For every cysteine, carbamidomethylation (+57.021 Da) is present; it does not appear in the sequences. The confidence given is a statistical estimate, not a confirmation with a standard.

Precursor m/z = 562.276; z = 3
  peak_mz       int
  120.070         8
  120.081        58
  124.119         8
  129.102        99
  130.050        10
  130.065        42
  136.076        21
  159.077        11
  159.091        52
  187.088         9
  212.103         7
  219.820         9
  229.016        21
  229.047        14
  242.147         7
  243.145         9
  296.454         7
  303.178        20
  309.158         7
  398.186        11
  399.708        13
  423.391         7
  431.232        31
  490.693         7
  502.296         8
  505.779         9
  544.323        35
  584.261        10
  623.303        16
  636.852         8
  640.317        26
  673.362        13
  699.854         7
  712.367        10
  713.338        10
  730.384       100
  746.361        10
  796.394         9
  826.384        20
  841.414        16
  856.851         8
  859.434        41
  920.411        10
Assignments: imm. W at 159.091, int. NP at 212.103, b2 at 243.145, y3 at 303.178, y4 at 431.232, y5 at 544.323, int. PGGWW at 584.261, b6-NH3 at 623.303, b6 at 640.317, y6 at 673.362, y7-H2O at 712.367, y13-NH3^2 at 713.338, y7 at 730.384, b14-H2O^2 at 796.394, b7 at 826.384, y8-H2O at 841.414, y8 at 859.434
Top candidate: KNPGGWWEGELQARG (0.99)
Mods: none
Elemental formula: C75H109N23O22
Backbone bonds with an ion: 8 of 14
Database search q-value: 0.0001
Protein: Intersectin-1 (ITSN1, Q15811)
Protein positions: 1106-1120
Residues whose order the peaks leave open: K1-N2, P3-W6, A13-G15

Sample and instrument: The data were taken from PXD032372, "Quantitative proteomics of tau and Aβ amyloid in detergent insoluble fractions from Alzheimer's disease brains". Sample organism: Homo sapiens. Experimental condition: material: frontal cortex; clinical group: Alzheimer's disease. The peptides come from proteins digested with Lys-N. The measurements used Orbitrap Eclipse as the mass spectrometer and HCD for fragmentation.